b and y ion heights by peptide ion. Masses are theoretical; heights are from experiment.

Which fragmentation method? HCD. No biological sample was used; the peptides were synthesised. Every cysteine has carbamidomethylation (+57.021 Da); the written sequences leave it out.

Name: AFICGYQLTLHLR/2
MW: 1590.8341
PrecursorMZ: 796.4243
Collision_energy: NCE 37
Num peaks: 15
175.119 300 y(1)
219.113 999 b(2)
288.203 210 y(2)
332.197 130 b(3)
425.262 310 y(3)
538.346 210 y(4)
549.249 10 b(5)
630.830 40 y(10)²⁺
639.394 390 y(5)
752.478 350 y(6)
880.536 330 y(7)
1043.600 160 y(8)
1100.621 500 y(9)
1260.652 480 y(10)
1373.736 90 y(11)

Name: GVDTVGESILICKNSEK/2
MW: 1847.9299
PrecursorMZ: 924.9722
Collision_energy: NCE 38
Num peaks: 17
147.113 130 y(1)
157.097 589 b(2)
272.124 490 b(3)
276.155 70 y(2)
363.187 180 y(3)
373.172 759 b(4)
477.230 509 y(4)
605.325 430 y(5)
658.304 30 b(7)
765.356 999 y(6)
878.440 509 y(7)
991.524 490 y(8)
1104.608 170 y(9)
1191.640 250 y(10)
1320.683 60 y(11)
1377.704 380 y(12)
1476.773 30 y(13)

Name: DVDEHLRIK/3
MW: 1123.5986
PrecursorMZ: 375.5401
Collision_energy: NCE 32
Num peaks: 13
147.113 166 y(1)
215.103 125 b(2)
260.197 83 y(2)
265.195 21 y(4)²⁺
333.724 999 y(5)²⁺
398.245 187 y(6)²⁺
416.298 354 y(3)
455.759 708 y(7)²⁺
505.293 42 y(8)²⁺
529.382 791 y(4)
666.441 312 y(5)
795.484 21 y(6)
910.510 21 y(7)

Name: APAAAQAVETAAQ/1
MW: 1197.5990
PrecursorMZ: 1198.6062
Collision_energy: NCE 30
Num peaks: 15
147.076 50 y(1)
169.097 90 b(2)
218.114 60 y(2)
240.134 380 b(3)
311.171 539 b(4)
382.208 380 b(5)
390.198 60 y(4)
510.267 999 b(6)
581.304 969 b(7)
618.309 30 y(6)
680.373 709 b(8)
809.415 410 b(9)
910.463 210 b(10)
981.500 210 b(11)
1052.537 90 b(12)

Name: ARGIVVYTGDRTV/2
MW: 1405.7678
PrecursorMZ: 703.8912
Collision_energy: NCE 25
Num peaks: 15
219.134 68 y(2)
228.146 254 b(2)
375.235 999 y(3)
398.251 68 b(4)
497.319 68 b(5)
594.828 728 b(11)²⁺
596.388 135 b(6)
645.352 305 b(12)²⁺
759.451 119 b(7)
811.394 169 y(7)
860.499 68 b(8)
910.463 135 y(8)
1009.531 152 y(9)
1032.547 593 b(10)
1179.637 339 y(11)

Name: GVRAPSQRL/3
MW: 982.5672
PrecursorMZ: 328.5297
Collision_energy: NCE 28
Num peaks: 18
132.102 30 y(1)
157.103 170 b(3)²⁺
192.621 60 b(4)²⁺
241.148 160 b(5)²⁺
284.664 20 b(6)²⁺
288.203 170 y(2)
300.677 90 y(5)²⁺
313.198 879 b(3)
348.693 200 b(7)²⁺
384.235 939 b(4)
414.246 949 y(7)²⁺
416.262 649 y(3)
426.744 40 b(8)²⁺
463.780 120 y(8)²⁺
503.294 999 y(4)
568.320 30 b(6)
600.346 200 y(5)
671.383 40 y(6)

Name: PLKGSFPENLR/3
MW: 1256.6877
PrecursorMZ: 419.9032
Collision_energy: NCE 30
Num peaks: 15
175.119 330 y(1)
211.144 90 b(2)
288.203 90 y(2)
314.674 799 y(5)²⁺
315.684 80 b(6)²⁺
339.239 70 b(3)
396.261 40 b(4)
402.246 470 y(3)
483.293 90 b(5)
524.283 70 y(9)²⁺
531.289 599 y(4)
580.825 50 y(10)²⁺
628.341 999 y(5)
630.361 150 b(6)
919.463 90 y(8)

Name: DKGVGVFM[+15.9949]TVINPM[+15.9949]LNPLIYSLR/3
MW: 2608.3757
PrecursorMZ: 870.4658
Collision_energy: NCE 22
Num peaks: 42
175.119 20 y(1)
244.129 10 b(2)
288.203 10 y(2)
375.235 50 y(3)
400.219 30 b(4)
431.263 110 y(7)²⁺
488.285 30 y(8)²⁺
525.768 30 b(10)²⁺
538.298 150 y(4)
556.309 70 b(6)
582.310 30 b(11)²⁺
639.332 70 b(12)²⁺
651.382 60 y(5)
666.871 999 y(11)²⁺
687.858 40 b(13)²⁺
703.377 20 b(7)
723.892 140 y(12)²⁺
761.376 100 b(14)²⁺
764.466 20 y(6)
780.434 30 y(13)²⁺
817.918 80 b(15)²⁺
829.969 10 y(14)²⁺
850.413 30 b(8)
861.519 480 y(7)
874.939 130 b(16)²⁺
880.492 10 y(15)²⁺
923.466 10 b(17)²⁺
951.460 30 b(9)
954.010 10 y(16)²⁺
975.562 250 y(8)
980.008 20 b(18)²⁺
1027.544 30 y(17)²⁺
1036.550 20 b(19)²⁺
1050.529 90 b(10)
1088.646 120 y(9)
1163.613 120 b(11)
1235.682 20 y(10)
1277.656 340 b(12)
1332.734 170 y(11)
1446.777 50 y(12)
1559.861 10 y(13)
1748.871 10 b(16)

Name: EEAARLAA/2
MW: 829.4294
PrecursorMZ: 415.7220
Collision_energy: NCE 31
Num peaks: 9
161.092 310 y(2)
259.092 30 b(2)
430.277 160 y(4)
501.314 430 y(5)
557.268 709 b(5)
572.352 999 y(6)
670.352 450 b(6)
701.394 80 y(7)
741.389 80 b(7)

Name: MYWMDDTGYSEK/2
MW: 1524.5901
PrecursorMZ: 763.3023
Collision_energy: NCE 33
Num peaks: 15
147.113 191 y(1)
276.155 85 y(2)
295.111 531 b(2)
363.187 531 y(3)
481.190 255 b(3)
526.251 170 y(4)
583.272 361 y(5)
612.231 21 b(4)
616.250 42 y(10)²⁺
684.320 510 y(6)
799.347 340 y(7)
914.374 829 y(8)
1045.414 999 y(9)
1231.494 680 y(10)
1394.557 106 y(11)

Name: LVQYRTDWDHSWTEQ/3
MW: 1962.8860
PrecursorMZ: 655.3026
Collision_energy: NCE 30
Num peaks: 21
147.076 999 y(1)
213.160 200 b(2)
276.119 60 y(2)
341.218 40 b(3)
377.167 30 y(3)
563.246 20 y(4)
657.815 190 b(10)²⁺
660.383 20 b(5)
701.331 350 b(11)²⁺
730.813 50 y(11)²⁺
761.430 10 b(6)
787.337 10 y(6)
812.345 50 y(12)²⁺
844.894 160 b(13)²⁺
876.374 150 y(13)²⁺
909.416 260 b(14)²⁺
925.908 50 y(14)²⁺
1062.537 30 b(8)
1177.564 120 b(9)
1314.623 50 b(10)
1401.655 20 b(11)

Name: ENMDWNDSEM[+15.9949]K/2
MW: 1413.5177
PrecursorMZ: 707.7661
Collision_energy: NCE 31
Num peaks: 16
147.113 300 y(1)
244.093 989 b(2)
294.148 480 y(2)
375.133 80 b(3)
423.191 110 y(3)
463.190 20 y(7)²⁺
490.160 80 b(4)
510.223 519 y(4)
520.703 20 y(8)²⁺
586.223 100 y(9)²⁺
625.250 460 y(5)
739.293 999 y(6)
925.372 779 y(7)
1040.399 759 y(8)
1171.439 360 y(9)
1285.482 20 y(10)